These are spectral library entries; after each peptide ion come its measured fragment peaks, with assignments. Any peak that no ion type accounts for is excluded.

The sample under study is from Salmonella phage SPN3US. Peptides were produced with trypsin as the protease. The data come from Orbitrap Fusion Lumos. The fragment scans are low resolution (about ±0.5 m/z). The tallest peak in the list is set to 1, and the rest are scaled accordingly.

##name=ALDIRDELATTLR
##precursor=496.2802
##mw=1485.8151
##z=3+
mass/charge;abundance;Annotation
157.1;0.50;a2 or y1-18
175.1;0.13;y1
185.2;0.17;b2
271.2;0.04;y2-17
288.3;0.05;y2
300.2;0.05;b3
389.3;0.09;y3
490.3;0.19;y4
491.3;0.06;y4 M+1
543.3;0.04;y5-18
561.3;0.18;y5
562.3;0.06;y5 M+1
594.6;0.67;y10^2
643.2;0.13;y11-18^2
652.1;1.00;y11^2
674.4;0.03;y6
708.7;0.11;y12^2
813.4;0.13;b7
814.4;0.08;b7 M+1
926.5;0.04;b8
Chance of being right: 0.99